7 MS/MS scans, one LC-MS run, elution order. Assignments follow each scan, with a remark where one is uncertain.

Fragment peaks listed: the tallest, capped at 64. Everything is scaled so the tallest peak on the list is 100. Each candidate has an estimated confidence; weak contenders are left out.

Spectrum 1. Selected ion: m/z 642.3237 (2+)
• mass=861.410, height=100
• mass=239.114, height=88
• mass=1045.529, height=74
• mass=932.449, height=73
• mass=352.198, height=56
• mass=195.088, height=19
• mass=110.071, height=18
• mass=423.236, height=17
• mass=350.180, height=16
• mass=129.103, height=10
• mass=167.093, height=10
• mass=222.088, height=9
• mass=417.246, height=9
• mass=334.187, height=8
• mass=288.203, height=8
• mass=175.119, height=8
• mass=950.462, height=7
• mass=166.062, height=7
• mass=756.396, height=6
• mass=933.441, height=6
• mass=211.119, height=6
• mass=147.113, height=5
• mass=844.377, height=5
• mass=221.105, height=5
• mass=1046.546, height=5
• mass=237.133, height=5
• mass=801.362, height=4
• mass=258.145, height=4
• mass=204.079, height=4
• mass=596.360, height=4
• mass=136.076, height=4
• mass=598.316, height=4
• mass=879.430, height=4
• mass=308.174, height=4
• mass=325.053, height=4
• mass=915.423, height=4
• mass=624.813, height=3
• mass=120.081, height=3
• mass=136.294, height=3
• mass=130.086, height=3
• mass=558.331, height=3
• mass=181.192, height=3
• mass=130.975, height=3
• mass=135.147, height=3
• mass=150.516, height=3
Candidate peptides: {"THLAPYS(-h2o)DELR": "50%", "THLAPYSD(-h2o)ELR": "35%"}
Localization is not certain.
Species: Homo sapiens; Precursor neutral mass: 1282.633 Da
Identified fragments (top candidate): 175.119 y1, 288.203 y2, 417.246 y3, 861.410 y7, 932.449 y8, 1045.529 y9, 239.114 b2, 352.198 b3, 423.236 b4, 844.377 y7-NH3, 915.423 y8-NH3, 221.105 b2-H2O, 334.187 b3-H2O, 211.119 a2, 110.071 immonium H, 136.076 immonium Y

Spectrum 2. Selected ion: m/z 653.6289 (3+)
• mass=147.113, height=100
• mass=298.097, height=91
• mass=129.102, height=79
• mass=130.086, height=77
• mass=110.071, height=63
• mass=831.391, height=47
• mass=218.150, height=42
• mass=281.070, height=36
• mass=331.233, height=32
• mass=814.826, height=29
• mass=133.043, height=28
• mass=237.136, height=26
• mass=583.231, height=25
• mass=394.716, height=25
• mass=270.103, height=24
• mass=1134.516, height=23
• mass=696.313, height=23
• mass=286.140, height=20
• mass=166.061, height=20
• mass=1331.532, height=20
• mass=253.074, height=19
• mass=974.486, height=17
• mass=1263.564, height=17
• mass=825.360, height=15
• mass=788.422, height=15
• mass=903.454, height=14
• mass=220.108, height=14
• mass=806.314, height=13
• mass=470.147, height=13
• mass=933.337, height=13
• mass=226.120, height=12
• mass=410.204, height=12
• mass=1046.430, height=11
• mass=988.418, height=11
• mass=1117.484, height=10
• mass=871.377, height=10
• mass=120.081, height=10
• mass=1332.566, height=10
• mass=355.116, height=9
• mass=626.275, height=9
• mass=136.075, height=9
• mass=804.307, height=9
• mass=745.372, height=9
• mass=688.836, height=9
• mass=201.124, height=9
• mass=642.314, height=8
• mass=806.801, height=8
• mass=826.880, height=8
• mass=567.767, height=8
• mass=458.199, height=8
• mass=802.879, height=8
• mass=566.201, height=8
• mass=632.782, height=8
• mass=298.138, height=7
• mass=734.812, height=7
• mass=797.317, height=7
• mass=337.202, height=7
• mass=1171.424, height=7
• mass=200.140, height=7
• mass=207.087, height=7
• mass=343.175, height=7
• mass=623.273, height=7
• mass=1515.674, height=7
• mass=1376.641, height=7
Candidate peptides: {"C(cam)HGDLLEC(cam)ADDRADLAK": "99%"}
Share of listed intensity explained: 74%; Precursor neutral mass: 1957.865 Da; Peptide ends: one end was not made by the enzyme
Identified fragments: 147.113 y1, 218.150 y2, 331.233 y3, 337.202 y6 2+, 788.422 y7, 394.716 y7 2+, 903.454 y8, 974.486 y9, 1134.516 y10, 567.767 y10 2+, 1263.564 y11, 1376.641 y12, 688.836 y12 2+, 745.372 y13 2+, 802.879 y14 2+, 831.391 y15 2+, 298.097 b2, 355.116 b3, 470.147 b4, 583.231 b5, 696.313 b6, 825.360 b7, 814.826 b14 2+, 871.377 b15 2+, 129.102 y1-H2O, 130.086 y1-NH3, 200.140 y2-H2O, 201.124 y2-NH3, 1117.484 y10-NH3, 623.273 y11-H2O 2+, 806.314 b14-NH3 2+, 133.043 a1, 270.103 a2, 286.140 internal-GDL, 343.175 internal-DRA, 458.199 internal-ADDR, 110.071 immonium H

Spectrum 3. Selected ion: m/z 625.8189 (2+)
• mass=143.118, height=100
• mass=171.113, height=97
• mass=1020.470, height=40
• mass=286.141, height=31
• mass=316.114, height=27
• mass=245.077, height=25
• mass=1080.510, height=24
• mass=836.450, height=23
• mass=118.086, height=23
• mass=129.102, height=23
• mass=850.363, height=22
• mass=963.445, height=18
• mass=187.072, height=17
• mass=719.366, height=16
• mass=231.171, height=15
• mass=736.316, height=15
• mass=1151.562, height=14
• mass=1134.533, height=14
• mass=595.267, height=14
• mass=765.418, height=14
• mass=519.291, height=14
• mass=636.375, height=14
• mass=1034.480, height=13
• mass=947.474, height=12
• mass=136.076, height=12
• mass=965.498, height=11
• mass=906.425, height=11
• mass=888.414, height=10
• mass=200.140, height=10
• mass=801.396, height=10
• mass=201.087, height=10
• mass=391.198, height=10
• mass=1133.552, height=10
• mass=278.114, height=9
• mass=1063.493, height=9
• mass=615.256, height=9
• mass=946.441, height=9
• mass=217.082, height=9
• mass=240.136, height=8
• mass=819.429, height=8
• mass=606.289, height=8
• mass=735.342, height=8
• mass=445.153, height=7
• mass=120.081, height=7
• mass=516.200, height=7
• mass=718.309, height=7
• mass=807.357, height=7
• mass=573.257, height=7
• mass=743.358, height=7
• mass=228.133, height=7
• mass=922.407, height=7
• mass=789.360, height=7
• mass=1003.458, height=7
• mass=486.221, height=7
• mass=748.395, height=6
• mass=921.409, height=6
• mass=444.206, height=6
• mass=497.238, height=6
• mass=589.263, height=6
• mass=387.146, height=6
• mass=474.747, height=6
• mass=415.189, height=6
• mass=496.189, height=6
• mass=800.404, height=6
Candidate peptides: {"VADEAEKYNLV": "99%"}
Share of listed intensity explained: 72%; Species: Homo sapiens; Precursor neutral mass: 1249.623 Da; Peptide ends: one end was not made by the enzyme
Identified fragments: 118.086 y1, 231.171 y2, 636.375 y5, 765.418 y6, 836.450 y7, 965.498 y8, 1080.510 y9, 1151.562 y10, 171.113 b2, 286.141 b3, 415.189 b4, 486.221 b5, 615.256 b6, 743.358 b7, 906.425 b8, 1020.470 b9, 1133.552 b10, 748.395 y6-NH3, 819.429 y7-NH3, 947.474 y8-H2O, 474.747 y8-NH3 2+, 1063.493 y9-NH3, 1134.533 y10-NH3, 888.414 b8-H2O, 143.118 a2, 187.072 internal-AD, 200.140 internal-NL-CO, 201.087 internal-EA, 217.082 internal-DE-CO, 228.133 internal-NL, 245.077 internal-DE, 278.114 internal-YN, 316.114 internal-ADE, 391.198 internal-YNL, 519.291 internal-KYNL, 136.076 immonium Y

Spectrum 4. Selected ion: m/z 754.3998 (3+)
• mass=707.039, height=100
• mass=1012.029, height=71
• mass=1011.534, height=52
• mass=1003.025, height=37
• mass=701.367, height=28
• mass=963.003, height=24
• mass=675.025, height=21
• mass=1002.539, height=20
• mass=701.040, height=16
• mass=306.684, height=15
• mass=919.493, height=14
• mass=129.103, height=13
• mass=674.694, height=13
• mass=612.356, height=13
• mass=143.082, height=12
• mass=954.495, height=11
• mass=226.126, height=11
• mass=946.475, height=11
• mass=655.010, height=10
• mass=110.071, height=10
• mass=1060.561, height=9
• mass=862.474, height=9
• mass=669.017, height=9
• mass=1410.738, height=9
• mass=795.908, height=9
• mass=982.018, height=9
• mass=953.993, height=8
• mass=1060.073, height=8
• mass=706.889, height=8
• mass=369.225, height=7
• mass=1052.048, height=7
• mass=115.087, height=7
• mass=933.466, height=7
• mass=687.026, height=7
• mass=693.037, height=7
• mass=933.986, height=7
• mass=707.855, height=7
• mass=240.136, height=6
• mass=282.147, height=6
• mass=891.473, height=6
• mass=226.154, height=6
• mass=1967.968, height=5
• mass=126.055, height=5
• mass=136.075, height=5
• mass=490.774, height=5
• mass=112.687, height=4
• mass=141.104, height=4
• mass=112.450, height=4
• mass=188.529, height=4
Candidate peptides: {"AAPPSGGPGFLSIERPDSRPPR": "90%"}
Share of listed intensity explained: 66%; Precursor neutral mass: 2260.178 Da; Peptide ends: one end was not made by the enzyme
Identified fragments: 369.225 y3, 612.356 y5, 306.684 y5 2+, 490.774 y8 2+, 862.474 y15 2+, 919.493 y17 2+, 963.003 y18 2+, 1011.534 y19 2+, 674.694 y19 3+, 1060.073 y20 2+, 707.039 y20 3+, 143.082 b2, 240.136 b3, 953.993 y18-H2O 2+, 954.495 y18-NH3 2+, 1002.539 y19-H2O 2+, 1003.025 y19-NH3 2+, 115.087 a2, 282.147 internal-PPS, 675.025 y19 3+ isotope, 1012.029 y19 2+ isotope

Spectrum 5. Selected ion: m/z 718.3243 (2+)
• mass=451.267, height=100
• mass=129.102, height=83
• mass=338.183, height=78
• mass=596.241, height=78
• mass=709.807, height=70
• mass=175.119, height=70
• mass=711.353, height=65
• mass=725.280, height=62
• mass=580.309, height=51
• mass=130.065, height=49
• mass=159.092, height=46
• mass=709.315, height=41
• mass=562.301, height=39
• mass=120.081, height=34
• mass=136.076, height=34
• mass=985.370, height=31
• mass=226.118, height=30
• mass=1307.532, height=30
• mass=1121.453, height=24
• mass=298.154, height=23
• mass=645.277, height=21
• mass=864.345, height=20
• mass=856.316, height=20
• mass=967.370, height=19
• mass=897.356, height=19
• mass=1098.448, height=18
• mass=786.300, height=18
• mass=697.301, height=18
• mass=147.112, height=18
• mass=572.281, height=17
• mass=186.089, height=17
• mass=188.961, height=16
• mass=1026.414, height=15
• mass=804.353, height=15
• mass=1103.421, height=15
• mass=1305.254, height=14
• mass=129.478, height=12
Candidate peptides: {"KWQEEMELYR, carrying an aluminium ion in place of three protons (+23.958 Da) at an undetermined site": "90%"}
Species: Homo sapiens; Precursor neutral mass: 1434.634 Da
Identified fragments: 175.119 y1, 338.183 y2, 451.267 y3, 580.309 y4, 711.353 y5, 864.345 y6, 1121.453 y8, 1307.532 y9, 572.281 b4, 725.280 b5, 856.316 b6, 985.370 b7, 1098.448 b8, 562.301 y4-H2O, 298.154 b2-NH3, 967.370 b7-H2O, 709.315 precursor-H2O 2+, 709.807 precursor-NH3 2+, 136.076 immonium Y, 159.092 immonium W

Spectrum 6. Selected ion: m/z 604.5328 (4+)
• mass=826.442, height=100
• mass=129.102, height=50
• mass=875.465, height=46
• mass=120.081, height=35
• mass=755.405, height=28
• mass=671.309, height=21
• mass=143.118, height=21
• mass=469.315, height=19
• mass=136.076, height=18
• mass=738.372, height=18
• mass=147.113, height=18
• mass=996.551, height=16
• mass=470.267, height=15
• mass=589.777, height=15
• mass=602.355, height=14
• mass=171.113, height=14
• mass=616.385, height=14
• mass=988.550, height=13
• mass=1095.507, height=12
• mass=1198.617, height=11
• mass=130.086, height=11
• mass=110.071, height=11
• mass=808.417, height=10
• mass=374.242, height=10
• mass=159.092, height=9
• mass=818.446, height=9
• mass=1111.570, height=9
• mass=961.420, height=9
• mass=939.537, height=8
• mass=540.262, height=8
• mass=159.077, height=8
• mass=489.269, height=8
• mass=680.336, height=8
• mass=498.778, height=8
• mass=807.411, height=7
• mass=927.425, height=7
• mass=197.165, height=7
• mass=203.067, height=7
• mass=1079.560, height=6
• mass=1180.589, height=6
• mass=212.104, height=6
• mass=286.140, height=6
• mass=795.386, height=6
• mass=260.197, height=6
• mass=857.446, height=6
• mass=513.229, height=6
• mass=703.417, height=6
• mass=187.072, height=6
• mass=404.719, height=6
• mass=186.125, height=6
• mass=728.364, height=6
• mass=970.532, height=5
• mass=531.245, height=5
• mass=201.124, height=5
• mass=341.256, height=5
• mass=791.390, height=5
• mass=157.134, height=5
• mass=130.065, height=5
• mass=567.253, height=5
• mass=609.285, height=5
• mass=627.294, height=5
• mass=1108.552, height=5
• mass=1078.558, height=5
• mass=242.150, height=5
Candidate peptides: {"GKEESLDSDLYAE(-h2o)LRC(cam)M(ox)C(cam)IK": "35%"}
Precursor neutral mass: 2414.102 Da
Identified fragments: 147.113 y1, 260.197 y2, 567.253 y4, 589.777 y9 2+, 671.309 y10 2+, 186.125 b2, 531.245 b5, 961.420 b9, 129.102 y1-H2O, 130.086 y1-NH3, 513.229 b5-H2O, 627.294 b6-NH3, 136.076 immonium Y

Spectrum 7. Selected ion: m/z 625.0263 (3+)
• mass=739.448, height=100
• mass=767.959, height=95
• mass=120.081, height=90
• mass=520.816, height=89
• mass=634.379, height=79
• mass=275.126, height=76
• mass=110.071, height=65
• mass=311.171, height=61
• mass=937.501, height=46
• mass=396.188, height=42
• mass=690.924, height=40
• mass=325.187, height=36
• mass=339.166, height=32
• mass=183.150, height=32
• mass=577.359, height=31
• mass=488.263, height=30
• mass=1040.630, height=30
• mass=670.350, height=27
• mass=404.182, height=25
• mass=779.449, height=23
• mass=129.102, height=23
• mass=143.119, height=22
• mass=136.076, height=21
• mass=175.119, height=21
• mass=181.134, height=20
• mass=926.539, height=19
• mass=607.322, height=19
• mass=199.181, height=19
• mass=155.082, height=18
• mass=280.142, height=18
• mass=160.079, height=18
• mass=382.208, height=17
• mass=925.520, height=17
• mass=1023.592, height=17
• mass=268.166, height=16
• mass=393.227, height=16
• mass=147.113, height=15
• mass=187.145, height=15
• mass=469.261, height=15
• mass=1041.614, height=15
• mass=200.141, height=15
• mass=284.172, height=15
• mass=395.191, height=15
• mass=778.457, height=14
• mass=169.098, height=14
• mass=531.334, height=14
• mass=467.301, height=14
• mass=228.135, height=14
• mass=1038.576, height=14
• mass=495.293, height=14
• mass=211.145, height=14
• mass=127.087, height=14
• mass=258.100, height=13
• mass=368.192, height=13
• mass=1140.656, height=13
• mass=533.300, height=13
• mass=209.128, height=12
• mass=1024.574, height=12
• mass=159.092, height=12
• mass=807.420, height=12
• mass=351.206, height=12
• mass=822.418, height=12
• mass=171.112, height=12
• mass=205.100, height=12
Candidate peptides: {"(pyro)-EGGLGPLNIPLLADVTRR": "40%"}
Precursor neutral mass: 1872.057 Da
Identified fragments: 175.119 y1, 531.334 y4, 1040.630 y9, 520.816 y9 2+, 577.359 y10 2+, 634.379 y11 2+, 690.924 y12 2+, 739.448 y13 2+, 767.959 y14 2+, 339.166 b4, 396.188 b5, 926.539 y8-NH3, 1023.592 y9-NH3, 311.171 a4, 368.192 a5, 228.135 internal-GGL, 268.166 internal-LGP, 325.187 internal-PLN, 382.208 internal-GPLN

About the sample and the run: This one is from Homo sapiens. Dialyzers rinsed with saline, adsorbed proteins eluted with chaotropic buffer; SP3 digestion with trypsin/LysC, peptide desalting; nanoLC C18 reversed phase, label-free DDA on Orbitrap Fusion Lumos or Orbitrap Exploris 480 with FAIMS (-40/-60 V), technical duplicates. Recorded for this sample: material: hemodialysis membrane eluate; clinical group: end stage renal disease; treatment: hemodialysis; extract: chaotropic buffer elution; time: day 5; method: Orbitrap Exploris 480 with FAIMS. The protein sample was treated with trypsin for digestion. MS2 fragmentation method: HCD.